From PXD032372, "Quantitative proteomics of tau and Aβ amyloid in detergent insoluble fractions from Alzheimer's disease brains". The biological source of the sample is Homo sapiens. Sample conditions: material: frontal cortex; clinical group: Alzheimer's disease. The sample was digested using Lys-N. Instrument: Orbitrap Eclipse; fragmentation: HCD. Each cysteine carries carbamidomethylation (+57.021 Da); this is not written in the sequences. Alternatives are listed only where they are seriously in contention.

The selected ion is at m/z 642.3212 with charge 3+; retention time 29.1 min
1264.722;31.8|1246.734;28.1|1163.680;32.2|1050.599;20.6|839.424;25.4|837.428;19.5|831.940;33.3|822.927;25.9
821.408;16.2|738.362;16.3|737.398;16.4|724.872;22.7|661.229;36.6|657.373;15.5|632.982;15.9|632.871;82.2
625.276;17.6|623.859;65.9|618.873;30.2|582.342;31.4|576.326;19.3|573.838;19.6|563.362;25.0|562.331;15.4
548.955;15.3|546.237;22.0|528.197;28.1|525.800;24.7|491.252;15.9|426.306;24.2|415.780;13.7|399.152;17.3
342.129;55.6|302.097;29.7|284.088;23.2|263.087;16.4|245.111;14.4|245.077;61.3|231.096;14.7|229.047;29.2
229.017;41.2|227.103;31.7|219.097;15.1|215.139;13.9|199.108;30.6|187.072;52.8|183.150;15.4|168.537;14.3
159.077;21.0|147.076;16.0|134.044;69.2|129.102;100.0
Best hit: KVVVHKETEITPEDGED
P(correct): 0.90
Mass error: -0.4 ppm
Explained intensity: 63%
Protein's organism: Homo sapiens
Observed mass: 1923.942 Da
Interpreted peaks:
  134.044 y1
  159.077 GE-CO internal
  187.072 GE internal
  199.108 TP internal
  215.139 IT internal
  227.103 PE internal
  231.096 ET internal
  245.077 y2-H2O
  263.087 y2
  302.097 y3-H2O
  342.129 PED internal
  399.152 PEDG internal
  426.306 b4
  525.800 b9++
  528.197 PEDGE internal
  563.362 b5
  573.838 b10-NH3++
  582.342 b10++
  623.859 b11-H2O++
  632.871 b11++
  661.229 y6
  737.398 b13-NH3++
  822.927 b15-H2O++
  831.940 b15++
  1050.599 b9
  1163.680 b10
  1246.734 b11-H2O
  1264.722 b11